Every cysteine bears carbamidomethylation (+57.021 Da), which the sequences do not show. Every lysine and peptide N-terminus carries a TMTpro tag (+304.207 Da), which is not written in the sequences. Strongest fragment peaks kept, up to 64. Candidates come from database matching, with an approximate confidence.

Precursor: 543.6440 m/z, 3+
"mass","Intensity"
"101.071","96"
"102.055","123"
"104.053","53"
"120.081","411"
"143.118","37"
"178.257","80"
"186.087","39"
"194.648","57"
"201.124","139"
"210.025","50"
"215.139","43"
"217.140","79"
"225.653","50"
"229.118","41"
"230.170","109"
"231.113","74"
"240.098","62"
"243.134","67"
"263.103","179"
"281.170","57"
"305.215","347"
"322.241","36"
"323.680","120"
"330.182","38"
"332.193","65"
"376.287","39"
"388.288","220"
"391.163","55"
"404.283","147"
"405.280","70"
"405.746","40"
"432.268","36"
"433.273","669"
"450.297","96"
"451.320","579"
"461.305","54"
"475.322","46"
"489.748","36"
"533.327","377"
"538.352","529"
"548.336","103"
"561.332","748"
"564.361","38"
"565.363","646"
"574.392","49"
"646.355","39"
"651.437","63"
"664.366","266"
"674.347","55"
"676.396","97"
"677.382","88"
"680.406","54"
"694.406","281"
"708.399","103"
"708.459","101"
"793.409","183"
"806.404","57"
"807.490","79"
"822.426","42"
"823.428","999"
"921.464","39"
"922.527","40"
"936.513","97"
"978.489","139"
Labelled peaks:
451.320	y1
538.352	y2
651.437	y3
708.459	y4
404.283	b1
533.327	b2
664.366	b3
793.409	b4
921.464	b5
978.489	b6
646.355	b3-H2O
376.287	a1
101.071	imm Q
102.055	imm E
104.053	imm M
305.215	tag ion
First choice: VEMEQGLSK - very high
Elemental formula: C58[13C]14H123N13[15N]4O22S
Backbone bonds with an ion: 8 of 8
Neutral mass: 1627.910 Da
Apparently also in the isolation window: QQFDLENK, 3+, precursor 543.98. Ions: b2 561.332, y2 565.363, y3 694.406, b3 708.399, y4 807.490, b4 823.428, b5 936.513

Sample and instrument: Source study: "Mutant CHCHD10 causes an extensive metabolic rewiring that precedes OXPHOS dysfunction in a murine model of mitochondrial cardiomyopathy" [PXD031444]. The sample analysed here came from Mus musculus. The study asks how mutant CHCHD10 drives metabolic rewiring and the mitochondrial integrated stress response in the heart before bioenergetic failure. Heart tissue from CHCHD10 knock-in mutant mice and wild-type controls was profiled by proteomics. Heart tissue was minced, homogenized and lysed in 9 M urea, 50 mM Tris pH 8 with phosphatase and protease inhibitors. LC-MS/MS was run on an Orbitrap Fusion Lumos. Conditions of this sample: material: heart. The digesting enzyme was trypsin. Spectra were recorded on Orbitrap Fusion Lumos using HCD fragmentation.